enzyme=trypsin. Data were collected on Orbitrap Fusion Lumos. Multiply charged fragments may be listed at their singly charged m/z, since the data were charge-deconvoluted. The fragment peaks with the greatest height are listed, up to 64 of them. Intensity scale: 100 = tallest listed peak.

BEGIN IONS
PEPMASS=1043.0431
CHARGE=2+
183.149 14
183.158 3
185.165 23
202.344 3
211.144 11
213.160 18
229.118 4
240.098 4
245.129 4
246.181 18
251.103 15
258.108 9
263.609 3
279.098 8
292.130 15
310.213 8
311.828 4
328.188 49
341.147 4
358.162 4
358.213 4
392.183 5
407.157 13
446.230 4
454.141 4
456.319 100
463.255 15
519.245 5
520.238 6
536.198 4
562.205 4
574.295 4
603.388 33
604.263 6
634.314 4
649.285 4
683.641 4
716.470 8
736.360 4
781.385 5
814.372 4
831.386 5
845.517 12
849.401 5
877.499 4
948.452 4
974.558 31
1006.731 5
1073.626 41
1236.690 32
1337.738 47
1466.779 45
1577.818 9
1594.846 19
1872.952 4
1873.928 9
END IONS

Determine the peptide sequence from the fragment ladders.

For the precursor at m/z 1043.0431 in charge state 2+, the neutral mass is 2084.072 Da.

The y series goes from the C-terminus, and its starting value is water plus a proton (19.018):
y2 246.181: +227.163 = maybe K + V; order not shown
y4 456.319: +210.138 = maybe L/I + P; order not shown
y5 603.388: +147.069 = F
y6 716.470: +113.082 = L/I
y7 845.517: +129.047 = E
y8 974.558: +129.041 = E
y9 1073.626: +99.068 = V
y10 1236.690: +163.064 = Y
y11 1337.738: +101.048 = T
y12 1466.779: +129.041 = E
y13 1594.846: +128.067 = Q
Final y -> MH+: 490.23 = a gap (residues unknown)

b ions read from the N-terminal end; the starting point is a proton (1.007):
b2 213.160: +212.153 = maybe L/I + V; order not shown
b3 328.188: +115.028 = D
b ion 849.401: +521.213 = a gap (residues unknown)

Between the cleavages of b 328.188 and y 1594.846, by the precursor mass: 163.05 = Y

What the steps support is {212.153}DYQETYVEELF{210.138}{227.163}; they leave the rest open. Any L could be I.

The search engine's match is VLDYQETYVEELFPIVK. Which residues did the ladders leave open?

212.153 Da is VL, whose residues add up to 212.152.
210.138 Da is PI, whose residues add up to 210.137.
227.163 Da is VK, whose residues add up to 227.163.
Its calculated mass is 2084.072 Da, and the precursor gives 2084.072.

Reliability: very high
Assigned peaks: 456.319 [y(4)], 328.188 [b(3)], 1337.738 [y(11)], 1466.779 [y(12)], 1073.626 [y(9)], 603.388 [y(5)], 1236.690 [y(10)], 974.558 [y(8)], 185.165 [a(2)], 1594.846 [y(13)], 246.181 [y(2)], 213.160 [b(2)], 292.130 [internal YQ], 251.103 [internal DY-CO], 183.149 [internal PI-CO], 407.157 [internal DYQ], 845.517 [y(7)], 211.144 [internal PI], 258.108 [internal QE], 1577.818 [y(13)-NH3], 310.213 [internal PIV], 716.470 [y(6)], 279.098 [internal DY], 520.238 [internal LDYQ], 392.183 [internal LDY], 519.245 [internal EELF], 831.386 [b(7)-H2O], 849.401 [b(7)], 358.162 [internal VEE], 229.118 [internal LD], 358.213 [internal LFP], 536.198 [internal DYQE], 245.129 [internal FP], 240.098 [internal QE-H2O]